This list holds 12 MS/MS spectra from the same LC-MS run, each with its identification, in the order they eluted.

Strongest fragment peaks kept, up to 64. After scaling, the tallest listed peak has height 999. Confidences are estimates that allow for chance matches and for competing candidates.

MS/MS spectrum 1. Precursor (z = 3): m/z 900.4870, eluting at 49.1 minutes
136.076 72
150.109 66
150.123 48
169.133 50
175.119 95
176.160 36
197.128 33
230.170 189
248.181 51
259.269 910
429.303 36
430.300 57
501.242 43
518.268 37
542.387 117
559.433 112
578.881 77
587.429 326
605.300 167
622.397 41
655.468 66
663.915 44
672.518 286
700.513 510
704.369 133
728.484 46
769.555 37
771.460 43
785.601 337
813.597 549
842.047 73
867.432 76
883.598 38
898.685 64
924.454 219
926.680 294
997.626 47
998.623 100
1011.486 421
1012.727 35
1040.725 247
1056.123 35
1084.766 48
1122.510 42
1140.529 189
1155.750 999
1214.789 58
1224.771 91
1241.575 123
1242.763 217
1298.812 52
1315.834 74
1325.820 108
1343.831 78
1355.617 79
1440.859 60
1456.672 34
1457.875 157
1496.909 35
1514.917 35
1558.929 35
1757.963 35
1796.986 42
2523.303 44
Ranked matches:
  [TMT6plex]-K[TMT6plex]LILNDSTNTESGYVSNQTR with an M+1 precursor (0.99)
Identified fragments:
136.076 72 imm Y
150.109 66 none
150.123 48 none
169.133 50 none
175.119 95 y1
176.160 36 none
197.128 33 none
230.170 189 cleaved tag
248.181 51 none
259.269 910 none
429.303 36 none
430.300 57 none
501.242 43 y4-NH3
518.268 37 y4
542.387 117 none
559.433 112 a1
578.881 77 none
587.429 326 b1
605.300 167 y5
622.397 41 none
655.468 66 none
663.915 44 none
672.518 286 a2
700.513 510 b2
704.369 133 y6
728.484 46 none
769.555 37 none
771.460 43 none
785.601 337 a3
813.597 549 b3
842.047 73 none
867.432 76 y7
883.598 38 none
898.685 64 a4
924.454 219 y8
926.680 294 b4
997.626 47 none
998.623 100 none
1011.486 421 y9
1012.727 35 a5
1040.725 247 b5
1056.123 35 none
1084.766 48 none
1122.510 42 y10-H2O
1140.529 189 y10
1155.750 999 b6
1214.789 58 none
1224.771 91 b7-H2O
1241.575 123 y11
1242.763 217 none
1298.812 52 none
1315.834 74 a8
1325.820 108 b8-H2O
1343.831 78 b8
1355.617 79 y12
1440.859 60 b9-NH3
1456.672 34 y13
1457.875 157 b9
1496.909 35 none
1514.917 35 none
1558.929 35 b10
1757.963 35 b12-NH3
1796.986 42 none
2523.303 44 none

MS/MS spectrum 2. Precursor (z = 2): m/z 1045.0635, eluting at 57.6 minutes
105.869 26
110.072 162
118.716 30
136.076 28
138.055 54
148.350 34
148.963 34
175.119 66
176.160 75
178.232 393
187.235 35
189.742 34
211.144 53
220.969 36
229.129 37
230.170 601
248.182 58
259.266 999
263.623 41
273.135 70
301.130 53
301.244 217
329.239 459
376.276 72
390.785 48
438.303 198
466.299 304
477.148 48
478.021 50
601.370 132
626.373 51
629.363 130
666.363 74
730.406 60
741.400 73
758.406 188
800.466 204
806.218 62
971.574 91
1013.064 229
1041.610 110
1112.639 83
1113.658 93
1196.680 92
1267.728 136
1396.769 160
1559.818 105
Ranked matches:
  [TMT6plex]-VHYEAM[Oxidation]AAGLPIITSNR with an M+1 precursor (0.99)
Identified fragments:
105.869 26 none
110.072 162 imm H
118.716 30 none
136.076 28 imm Y
138.055 54 none
148.350 34 none
148.963 34 none
175.119 66 y1
176.160 75 none
178.232 393 none
187.235 35 none
189.742 34 none
211.144 53 none
220.969 36 none
229.129 37 none
230.170 601 cleaved tag
248.182 58 none
259.266 999 none
263.623 41 none
273.135 70 none
301.130 53 none
301.244 217 a1
329.239 459 b1
376.276 72 none
390.785 48 none
438.303 198 a2
466.299 304 b2
477.148 48 none
478.021 50 none
601.370 132 a3
626.373 51 none
629.363 130 b3
666.363 74 none
730.406 60 a4
741.400 73 none
758.406 188 b4
800.466 204 y7
806.218 62 none
971.574 91 none
1013.064 229 none
1041.610 110 y10
1112.639 83 y11
1113.658 93 none
1196.680 92 none
1267.728 136 none
1396.769 160 none
1559.818 105 none

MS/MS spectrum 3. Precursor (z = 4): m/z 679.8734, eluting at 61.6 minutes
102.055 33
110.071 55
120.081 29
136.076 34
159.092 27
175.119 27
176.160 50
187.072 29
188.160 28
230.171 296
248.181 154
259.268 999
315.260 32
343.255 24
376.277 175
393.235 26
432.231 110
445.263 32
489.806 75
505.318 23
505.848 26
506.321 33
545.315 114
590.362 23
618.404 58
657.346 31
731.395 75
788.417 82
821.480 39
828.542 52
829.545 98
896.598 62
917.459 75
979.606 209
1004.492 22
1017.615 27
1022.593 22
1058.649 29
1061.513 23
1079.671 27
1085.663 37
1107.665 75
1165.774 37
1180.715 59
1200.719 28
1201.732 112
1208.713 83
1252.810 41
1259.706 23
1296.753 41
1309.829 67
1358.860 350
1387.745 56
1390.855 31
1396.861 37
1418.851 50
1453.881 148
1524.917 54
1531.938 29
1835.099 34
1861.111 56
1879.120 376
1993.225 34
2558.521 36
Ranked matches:
  [TMT6plex]-SDIWGESGEAGSGSGVIYK[TMT6plex]K[TMT6plex] with an M+2 precursor (0.99)
Identified fragments:
102.055 33 imm E
110.071 55 none
120.081 29 none
136.076 34 imm Y
159.092 27 imm W
175.119 27 none
176.160 50 none
187.072 29 none
188.160 28 none
230.171 296 cleaved tag
248.181 154 none
259.268 999 none
315.260 32 none
343.255 24 none
376.277 175 y1
393.235 26 none
432.231 110 b2
445.263 32 none
489.806 75 none
505.318 23 none
505.848 26 none
506.321 33 none
545.315 114 b3
590.362 23 none
618.404 58 none
657.346 31 none
731.395 75 b4
788.417 82 b5
821.480 39 none
828.542 52 none
829.545 98 none
896.598 62 y3
917.459 75 b6
979.606 209 none
1004.492 22 b7
1017.615 27 none
1022.593 22 none
1058.649 29 none
1061.513 23 b8
1079.671 27 none
1085.663 37 none
1107.665 75 none
1165.774 37 y6
1180.715 59 none
1200.719 28 none
1201.732 112 none
1208.713 83 none
1252.810 41 y7
1259.706 23 none
1296.753 41 none
1309.829 67 y8
1358.860 350 none
1387.745 56 none
1390.855 31 none
1396.861 37 y9
1418.851 50 none
1453.881 148 y10
1524.917 54 y11
1531.938 29 none
1835.099 34 none
1861.111 56 none
1879.120 376 none
1993.225 34 none
2558.521 36 none

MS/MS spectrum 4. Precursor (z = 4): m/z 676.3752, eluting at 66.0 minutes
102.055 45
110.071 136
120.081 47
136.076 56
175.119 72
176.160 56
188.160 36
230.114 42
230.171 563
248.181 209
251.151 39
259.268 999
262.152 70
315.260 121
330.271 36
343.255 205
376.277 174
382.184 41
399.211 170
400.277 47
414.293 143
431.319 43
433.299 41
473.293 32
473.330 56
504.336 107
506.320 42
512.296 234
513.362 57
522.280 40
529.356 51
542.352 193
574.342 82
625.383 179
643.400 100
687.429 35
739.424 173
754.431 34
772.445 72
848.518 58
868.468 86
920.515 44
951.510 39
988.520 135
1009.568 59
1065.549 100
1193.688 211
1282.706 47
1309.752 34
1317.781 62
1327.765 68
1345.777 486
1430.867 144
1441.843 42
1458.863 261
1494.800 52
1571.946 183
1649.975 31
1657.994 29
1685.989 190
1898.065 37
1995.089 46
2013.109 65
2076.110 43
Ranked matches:
  [TMT6plex]-IAQTETDK[TMT6plex]LLNM[Oxidation]ENILHSR with an M+2 precursor (0.99)
Identified fragments:
102.055 45 imm E
110.071 136 imm H
120.081 47 none
136.076 56 none
175.119 72 y1
176.160 56 none
188.160 36 none
230.114 42 internal QT
230.171 563 cleaved tag
248.181 209 none
251.151 39 internal LH
259.268 999 none
262.152 70 y2
315.260 121 a1
330.271 36 none
343.255 205 b1
376.277 174 none
382.184 41 y3-NH3
399.211 170 y3
400.277 47 none
414.293 143 b2
431.319 43 none
433.299 41 none
473.293 32 internal DK[TMT6plex]
473.330 56 none
504.336 107 none
506.320 42 none
512.296 234 y4
513.362 57 none
522.280 40 none
529.356 51 none
542.352 193 b3
574.342 82 internal TDK[TMT6plex]
625.383 179 y5
643.400 100 b4
687.429 35 internal TDK[TMT6plex]L
739.424 173 y6
754.431 34 b5-H2O
772.445 72 b5
848.518 58 none
868.468 86 y7
920.515 44 none
951.510 39 y8-CH4SO
988.520 135 b7
1009.568 59 none
1065.549 100 y9-CH4SO
1193.688 211 none
1282.706 47 none
1309.752 34 none
1317.781 62 a8
1327.765 68 b8-H2O
1345.777 486 b8
1430.867 144 a9
1441.843 42 b9-NH3
1458.863 261 b9
1494.800 52 none
1571.946 183 b10
1649.975 31 none
1657.994 29 a11
1685.989 190 b11
1898.065 37 b13-CH4SO
1995.089 46 none
2013.109 65 none
2076.110 43 b14

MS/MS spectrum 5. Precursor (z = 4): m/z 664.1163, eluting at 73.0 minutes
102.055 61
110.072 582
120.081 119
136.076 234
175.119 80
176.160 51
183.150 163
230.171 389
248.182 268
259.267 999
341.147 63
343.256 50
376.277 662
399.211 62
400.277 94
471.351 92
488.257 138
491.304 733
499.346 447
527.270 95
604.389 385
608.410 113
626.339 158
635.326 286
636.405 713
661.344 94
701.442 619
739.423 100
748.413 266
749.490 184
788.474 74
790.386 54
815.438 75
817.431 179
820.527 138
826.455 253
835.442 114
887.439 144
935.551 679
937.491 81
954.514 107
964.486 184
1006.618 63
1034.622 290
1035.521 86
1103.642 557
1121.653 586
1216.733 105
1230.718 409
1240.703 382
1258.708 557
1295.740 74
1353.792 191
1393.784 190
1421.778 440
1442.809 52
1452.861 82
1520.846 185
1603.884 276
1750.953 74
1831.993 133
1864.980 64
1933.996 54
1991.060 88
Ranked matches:
  [TMT6plex]-LGVHIADVSHYVTENSPIDK[TMT6plex] with an M+1 precursor (0.98)
Identified fragments:
102.055 61 imm E
110.072 582 imm H
120.081 119 none
136.076 234 imm Y
175.119 80 none
176.160 51 none
183.150 163 none
230.171 389 cleaved tag
248.182 268 none
259.267 999 none
341.147 63 none
343.256 50 b1
376.277 662 y1
399.211 62 none
400.277 94 b2
471.351 92 a3
488.257 138 none
491.304 733 y2
499.346 447 b3
527.270 95 none
604.389 385 y3
608.410 113 a4
626.339 158 none
635.326 286 y15^3
636.405 713 b4
661.344 94 none
701.442 619 y4
739.423 100 none
748.413 266 none
749.490 184 b5
788.474 74 y5
790.386 54 none
815.438 75 none
817.431 179 none
820.527 138 b6
826.455 253 none
835.442 114 none
887.439 144 none
935.551 679 b7
937.491 81 none
954.514 107 none
964.486 184 none
1006.618 63 none
1034.622 290 b8
1035.521 86 none
1103.642 557 b9-H2O
1121.653 586 b9
1216.733 105 none
1230.718 409 a10
1240.703 382 b10-H2O
1258.708 557 b10
1295.740 74 none
1353.792 191 none
1393.784 190 a11
1421.778 440 b11
1442.809 52 none
1452.861 82 none
1520.846 185 b12
1603.884 276 b13-H2O
1750.953 74 b14
1831.993 133 none
1864.980 64 b15
1933.996 54 b16-H2O
1991.060 88 none

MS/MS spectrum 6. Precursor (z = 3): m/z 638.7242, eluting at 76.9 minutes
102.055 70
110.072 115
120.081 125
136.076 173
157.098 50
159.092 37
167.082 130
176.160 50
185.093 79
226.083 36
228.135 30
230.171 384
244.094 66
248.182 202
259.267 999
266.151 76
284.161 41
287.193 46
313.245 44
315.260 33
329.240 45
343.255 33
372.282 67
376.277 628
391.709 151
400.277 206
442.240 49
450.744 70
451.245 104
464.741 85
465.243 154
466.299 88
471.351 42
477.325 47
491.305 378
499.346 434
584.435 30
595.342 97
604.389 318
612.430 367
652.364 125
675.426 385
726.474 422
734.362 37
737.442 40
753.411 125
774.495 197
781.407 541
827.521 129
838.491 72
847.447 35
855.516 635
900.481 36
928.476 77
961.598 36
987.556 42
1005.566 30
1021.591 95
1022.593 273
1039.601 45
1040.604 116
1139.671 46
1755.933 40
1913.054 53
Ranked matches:
  [TMT6plex]-GIVLNEPSVVALDK[TMT6plex] with an M+2 precursor (0.99)
Identified fragments:
102.055 70 imm E
110.072 115 none
120.081 125 none
136.076 173 none
157.098 50 internal PS-CO
159.092 37 none
167.082 130 internal PS-H2O
176.160 50 none
185.093 79 internal PS
226.083 36 internal NE-H2O
228.135 30 internal LN
230.171 384 cleaved tag
244.094 66 internal NE
248.182 202 none
259.267 999 none
266.151 76 internal PSV-H2O
284.161 41 internal PSV
287.193 46 b1
313.245 44 none
315.260 33 none
329.240 45 none
343.255 33 none
372.282 67 a2
376.277 628 y1
391.709 151 none
400.277 206 b2
442.240 49 none
450.744 70 none
451.245 104 none
464.741 85 none
465.243 154 none
466.299 88 none
471.351 42 a3
477.325 47 none
491.305 378 y2
499.346 434 b3
584.435 30 a4
595.342 97 none
604.389 318 y3
612.430 367 b4
652.364 125 none
675.426 385 y4
726.474 422 b5
734.362 37 none
737.442 40 none
753.411 125 none
774.495 197 y5
781.407 541 none
827.521 129 a6
838.491 72 b6-NH3
847.447 35 none
855.516 635 b6
900.481 36 none
928.476 77 none
961.598 36 none
987.556 42 none
1005.566 30 none
1021.591 95 b8-H2O
1022.593 273 b8-H2O iso1
1039.601 45 b8
1040.604 116 b8 iso1
1139.671 46 none
1755.933 40 none
1913.054 53 none

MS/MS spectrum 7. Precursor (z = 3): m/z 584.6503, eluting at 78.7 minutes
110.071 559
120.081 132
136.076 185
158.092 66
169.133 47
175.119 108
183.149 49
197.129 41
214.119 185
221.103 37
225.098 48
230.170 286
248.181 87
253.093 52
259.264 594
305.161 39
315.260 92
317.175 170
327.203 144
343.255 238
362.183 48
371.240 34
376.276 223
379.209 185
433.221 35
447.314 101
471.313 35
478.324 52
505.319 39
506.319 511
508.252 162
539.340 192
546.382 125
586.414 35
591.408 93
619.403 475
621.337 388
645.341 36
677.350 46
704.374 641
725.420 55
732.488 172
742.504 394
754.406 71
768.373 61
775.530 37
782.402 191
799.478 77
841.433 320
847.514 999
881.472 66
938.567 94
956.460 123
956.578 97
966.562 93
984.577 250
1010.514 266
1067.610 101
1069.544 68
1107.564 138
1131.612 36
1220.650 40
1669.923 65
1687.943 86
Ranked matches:
  [TMT6plex]-LYILN[Deamidated]HM[Oxidation]LEGFR (0.99)
Identified fragments:
110.071 559 imm H
120.081 132 imm F
136.076 185 imm Y
158.092 66 y1-NH3
169.133 47 none
175.119 108 y1
183.149 49 none
197.129 41 none
214.119 185 none
221.103 37 none
225.098 48 internal N[Deamidated]H-CO
230.170 286 cleaved tag
248.181 87 none
253.093 52 internal N[Deamidated]H
259.264 594 none
305.161 39 y2-NH3
315.260 92 a1
317.175 170 none
327.203 144 none
343.255 238 b1
362.183 48 y3-NH3
371.240 34 none
376.276 223 none
379.209 185 y3
433.221 35 none
447.314 101 none
471.313 35 none
478.324 52 a2
505.319 39 none
506.319 511 b2
508.252 162 y4
539.340 192 none
546.382 125 none
586.414 35 none
591.408 93 a3
619.403 475 b3
621.337 388 y5
645.341 36 none
677.350 46 none
704.374 641 y6-CH4SO
725.420 55 none
732.488 172 b4
742.504 394 none
754.406 71 none
768.373 61 y6
775.530 37 none
782.402 191 none
799.478 77 none
841.433 320 y7-CH4SO
847.514 999 b5
881.472 66 none
938.567 94 none
956.460 123 y8-CH4SO
956.578 97 a6
966.562 93 b6-H2O
984.577 250 b6
1010.514 266 none
1067.610 101 b7-CH4SO
1069.544 68 y9-CH4SO
1107.564 138 none
1131.612 36 b7
1220.650 40 none
1669.923 65 none
1687.943 86 none

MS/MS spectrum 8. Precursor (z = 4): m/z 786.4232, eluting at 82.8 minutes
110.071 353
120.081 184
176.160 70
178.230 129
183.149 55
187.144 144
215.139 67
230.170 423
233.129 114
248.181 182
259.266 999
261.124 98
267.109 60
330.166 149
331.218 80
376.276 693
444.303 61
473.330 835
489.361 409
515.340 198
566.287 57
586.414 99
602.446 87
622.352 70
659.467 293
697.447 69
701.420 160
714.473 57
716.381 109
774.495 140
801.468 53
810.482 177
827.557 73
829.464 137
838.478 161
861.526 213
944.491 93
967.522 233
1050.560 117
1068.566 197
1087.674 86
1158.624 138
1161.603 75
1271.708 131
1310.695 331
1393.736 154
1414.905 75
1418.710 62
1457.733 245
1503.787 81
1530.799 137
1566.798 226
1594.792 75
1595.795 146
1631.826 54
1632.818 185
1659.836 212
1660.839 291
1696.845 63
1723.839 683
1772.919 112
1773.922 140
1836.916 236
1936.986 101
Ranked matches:
  [TMT6plex]-TLAWHETLEM[Oxidation]HELVAFQSN[Deamidated]GLIK[TMT6plex] (0.90)
Identified fragments:
110.071 353 imm H
120.081 184 imm F
176.160 70 none
178.230 129 none
183.149 55 none
187.144 144 internal TL-CO
215.139 67 internal TL
230.170 423 cleaved tag
233.129 114 none
248.181 182 none
259.266 999 none
261.124 98 none
267.109 60 internal HE
330.166 149 none
331.218 80 b1
376.276 693 y1
444.303 61 b2
473.330 835 none
489.361 409 y2
515.340 198 b3
566.287 57 none
586.414 99 none
602.446 87 y3
622.352 70 none
659.467 293 y4
697.447 69 none
701.420 160 b4
714.473 57 none
716.381 109 none
774.495 140 y5
801.468 53 none
810.482 177 a5
827.557 73 none
829.464 137 none
838.478 161 b5
861.526 213 y6
944.491 93 none
967.522 233 b6
1050.560 117 b7-H2O
1068.566 197 b7
1087.674 86 none
1158.624 138 none
1161.603 75 none
1271.708 131 none
1310.695 331 b9
1393.736 154 b10-CH4SO
1414.905 75 none
1418.710 62 none
1457.733 245 b10
1503.787 81 none
1530.799 137 b11-CH4SO
1566.798 226 a11
1594.792 75 b11
1595.795 146 none
1631.826 54 none
1632.818 185 none
1659.836 212 b12-CH4SO
1660.839 291 b12-CH4SO iso1
1696.845 63 none
1723.839 683 b12
1772.919 112 b13-CH4SO
1773.922 140 b13-CH4SO iso1
1836.916 236 b13
1936.986 101 none

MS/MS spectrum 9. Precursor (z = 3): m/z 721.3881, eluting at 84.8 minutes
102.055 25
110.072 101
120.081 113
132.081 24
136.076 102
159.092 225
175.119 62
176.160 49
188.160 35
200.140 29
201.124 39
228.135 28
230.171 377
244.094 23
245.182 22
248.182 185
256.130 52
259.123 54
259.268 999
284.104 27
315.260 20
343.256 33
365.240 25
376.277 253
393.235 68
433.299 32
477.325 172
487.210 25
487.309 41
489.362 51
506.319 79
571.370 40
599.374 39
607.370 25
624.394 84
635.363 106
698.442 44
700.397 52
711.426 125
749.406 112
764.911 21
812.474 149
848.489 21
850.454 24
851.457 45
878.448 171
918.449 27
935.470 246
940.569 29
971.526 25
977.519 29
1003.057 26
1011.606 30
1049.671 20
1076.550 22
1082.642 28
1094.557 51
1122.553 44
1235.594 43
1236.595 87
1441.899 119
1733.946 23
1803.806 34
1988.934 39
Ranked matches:
  [TMT6plex]-YLENEGWNITSFTK[TMT6plex] with an M+2 precursor (0.99)
Identified fragments:
102.055 25 imm E
110.072 101 none
120.081 113 imm F
132.081 24 none
136.076 102 imm Y
159.092 225 imm W
175.119 62 none
176.160 49 none
188.160 35 none
200.140 29 none
201.124 39 none
228.135 28 none
230.171 377 cleaved tag
244.094 23 none
245.182 22 none
248.182 185 none
256.130 52 none
259.123 54 none
259.268 999 none
284.104 27 none
315.260 20 none
343.256 33 none
365.240 25 a1
376.277 253 y1
393.235 68 b1
433.299 32 none
477.325 172 y2
487.210 25 none
487.309 41 none
489.362 51 none
506.319 79 b2
571.370 40 none
599.374 39 none
607.370 25 a3
624.394 84 y3
635.363 106 b3
698.442 44 none
700.397 52 none
711.426 125 y4
749.406 112 b4
764.911 21 none
812.474 149 y5
848.489 21 none
850.454 24 a5
851.457 45 a5 iso1
878.448 171 b5
918.449 27 b6-NH3
935.470 246 b6
940.569 29 none
971.526 25 none
977.519 29 none
1003.057 26 none
1011.606 30 none
1049.671 20 none
1076.550 22 none
1082.642 28 none
1094.557 51 none
1122.553 44 none
1235.594 43 b8
1236.595 87 b8 iso1
1441.899 119 none
1733.946 23 none
1803.806 34 none
1988.934 39 none

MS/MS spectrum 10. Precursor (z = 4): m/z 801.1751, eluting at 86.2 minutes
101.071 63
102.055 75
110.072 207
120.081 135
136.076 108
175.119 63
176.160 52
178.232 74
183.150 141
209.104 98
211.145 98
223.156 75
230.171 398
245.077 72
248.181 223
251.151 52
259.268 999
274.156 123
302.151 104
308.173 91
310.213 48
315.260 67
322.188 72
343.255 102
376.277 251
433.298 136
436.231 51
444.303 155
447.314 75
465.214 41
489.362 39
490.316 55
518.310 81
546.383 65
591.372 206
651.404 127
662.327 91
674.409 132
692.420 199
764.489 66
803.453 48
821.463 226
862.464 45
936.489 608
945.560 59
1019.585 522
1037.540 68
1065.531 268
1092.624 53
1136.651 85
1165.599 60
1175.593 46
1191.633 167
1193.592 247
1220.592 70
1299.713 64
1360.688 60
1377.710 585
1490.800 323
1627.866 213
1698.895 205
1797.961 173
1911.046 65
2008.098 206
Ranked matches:
  [TMT6plex]-LTFTEDEQPIVAHIWGDK[TMT6plex]PENFR with an M+1 precursor (0.99)
Identified fragments:
101.071 63 imm Q
102.055 75 imm E
110.072 207 imm H
120.081 135 imm F
136.076 108 none
175.119 63 y1
176.160 52 none
178.232 74 none
183.150 141 internal PI-CO
209.104 98 internal AH
211.145 98 internal PI
223.156 75 internal HI-CO
230.171 398 cleaved tag
245.077 72 internal ED
248.181 223 none
251.151 52 internal HI
259.268 999 none
274.156 123 none
302.151 104 none
308.173 91 internal VAH
310.213 48 internal PIV
315.260 67 a1
322.188 72 y2
343.255 102 b1
376.277 251 none
433.298 136 none
436.231 51 y3
444.303 155 b2
447.314 75 none
465.214 41 none
489.362 39 none
490.316 55 none
518.310 81 internal PIVAH
546.383 65 none
591.372 206 b3
651.404 127 none
662.327 91 y5
674.409 132 b4-H2O
692.420 199 b4
764.489 66 none
803.453 48 b5-H2O
821.463 226 b5
862.464 45 none
936.489 608 b6
945.560 59 none
1019.585 522 y6
1037.540 68 a7
1065.531 268 b7
1092.624 53 none
1136.651 85 none
1165.599 60 a8
1175.593 46 none
1191.633 167 y8
1193.592 247 b8
1220.592 70 none
1299.713 64 none
1360.688 60 y9-NH3
1377.710 585 y9
1490.800 323 y10
1627.866 213 y11
1698.895 205 y12
1797.961 173 y13
1911.046 65 y14
2008.098 206 y15

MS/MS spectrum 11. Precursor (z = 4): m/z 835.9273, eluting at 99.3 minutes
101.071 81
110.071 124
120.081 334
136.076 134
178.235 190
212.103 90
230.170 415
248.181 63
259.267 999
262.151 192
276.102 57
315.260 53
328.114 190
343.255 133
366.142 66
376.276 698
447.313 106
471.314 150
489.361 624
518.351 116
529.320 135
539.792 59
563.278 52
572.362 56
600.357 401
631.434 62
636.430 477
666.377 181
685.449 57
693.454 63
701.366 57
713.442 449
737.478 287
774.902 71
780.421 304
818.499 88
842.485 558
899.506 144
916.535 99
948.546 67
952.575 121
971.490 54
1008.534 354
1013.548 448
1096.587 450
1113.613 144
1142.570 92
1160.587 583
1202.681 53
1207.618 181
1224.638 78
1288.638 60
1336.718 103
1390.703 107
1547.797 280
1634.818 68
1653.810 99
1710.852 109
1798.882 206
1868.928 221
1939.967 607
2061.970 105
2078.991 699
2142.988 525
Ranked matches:
  [TMT6plex]-LQELEGNM[Oxidation]QIAASYPDDVFSQTFLK[TMT6plex] + a sodium ion in place of a proton (+21.982 Da) (site open) (0.90)
Identified fragments:
101.071 81 imm Q
110.071 124 none
120.081 334 imm F
136.076 134 imm Y
178.235 190 none
212.103 90 none
230.170 415 cleaved tag
248.181 63 none
259.267 999 none
262.151 192 none
276.102 57 internal M[Oxidation]Q
315.260 53 a1
328.114 190 none
343.255 133 b1
366.142 66 none
376.276 698 y1
447.313 106 none
471.314 150 b2
489.361 624 y2
518.351 116 none
529.320 135 none
539.792 59 none
563.278 52 none
572.362 56 a3
600.357 401 b3
631.434 62 none
636.430 477 y3
666.377 181 none
685.449 57 a4
693.454 63 none
701.366 57 none
713.442 449 b4
737.478 287 y4
774.902 71 none
780.421 304 none
818.499 88 none
842.485 558 b5
899.506 144 b6
916.535 99 none
948.546 67 none
952.575 121 y6
971.490 54 none
1008.534 354 none
1013.548 448 b7
1096.587 450 b8-CH4SO
1113.613 144 none
1142.570 92 b8-H2O
1160.587 583 b8
1202.681 53 none
1207.618 181 none
1224.638 78 b9-CH4SO
1288.638 60 b9
1336.718 103 none
1390.703 107 none
1547.797 280 y11
1634.818 68 none
1653.810 99 none
1710.852 109 y12
1798.882 206 none
1868.928 221 y14
1939.967 607 y15
2061.970 105 none
2078.991 699 b17-CH4SO
2142.988 525 b17

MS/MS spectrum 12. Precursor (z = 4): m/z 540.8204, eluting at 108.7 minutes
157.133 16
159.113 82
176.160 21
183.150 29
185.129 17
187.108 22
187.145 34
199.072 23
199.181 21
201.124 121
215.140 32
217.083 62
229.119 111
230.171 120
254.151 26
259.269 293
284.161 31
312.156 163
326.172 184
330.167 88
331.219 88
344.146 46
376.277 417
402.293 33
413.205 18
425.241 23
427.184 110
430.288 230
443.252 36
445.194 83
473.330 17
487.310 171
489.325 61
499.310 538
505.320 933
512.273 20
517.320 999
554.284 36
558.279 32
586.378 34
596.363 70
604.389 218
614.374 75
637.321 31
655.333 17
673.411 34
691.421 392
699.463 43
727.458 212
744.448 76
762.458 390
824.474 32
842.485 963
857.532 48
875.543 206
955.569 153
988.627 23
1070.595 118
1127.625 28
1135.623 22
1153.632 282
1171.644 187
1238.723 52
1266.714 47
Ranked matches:
  [TMT6plex]-TVSPLDIDTIIASVEK[TMT6plex] with an M+1 precursor (0.99)
Identified fragments:
157.133 16 internal IA-CO
159.113 82 internal VS-CO
176.160 21 none
183.150 29 none
185.129 17 internal IA
187.108 22 internal VS
187.145 34 internal TI-CO
199.072 23 internal DT-H2O
199.181 21 none
201.124 121 internal LD-CO
215.140 32 internal TI
217.083 62 internal DT
229.119 111 internal LD
230.171 120 cleaved tag
254.151 26 none
259.269 293 none
284.161 31 internal VSP
312.156 163 internal IDT-H2O
326.172 184 internal PLD
330.167 88 internal IDT
331.219 88 b1
344.146 46 internal DID
376.277 417 y1
402.293 33 a2
413.205 18 internal SPLD
425.241 23 none
427.184 110 none
430.288 230 b2
443.252 36 internal IDTI
445.194 83 internal DIDT
473.330 17 none
487.310 171 y2-H2O
489.325 61 a3
499.310 538 b3-H2O
505.320 933 y2
512.273 20 none
517.320 999 b3
554.284 36 internal PLDID
558.279 32 none
586.378 34 y3-H2O
596.363 70 b4-H2O
604.389 218 y3
614.374 75 b4
637.321 31 none
655.333 17 internal PLDIDT
673.411 34 y4-H2O
691.421 392 y4
699.463 43 a5
727.458 212 b5
744.448 76 y5-H2O
762.458 390 y5
824.474 32 b6-H2O
842.485 963 b6
857.532 48 y6-H2O
875.543 206 y6
955.569 153 b7
988.627 23 y7
1070.595 118 b8
1127.625 28 none
1135.623 22 none
1153.632 282 b9-H2O
1171.644 187 b9
1238.723 52 none
1266.714 47 b10-H2O

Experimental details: Biological source: Bacillus subtilis PY79. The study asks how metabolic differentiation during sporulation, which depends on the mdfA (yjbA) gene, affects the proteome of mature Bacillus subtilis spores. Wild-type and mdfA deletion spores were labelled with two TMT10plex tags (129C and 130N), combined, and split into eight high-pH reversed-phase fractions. The digestion used trypsin. MS/MS acquired on Orbitrap Fusion.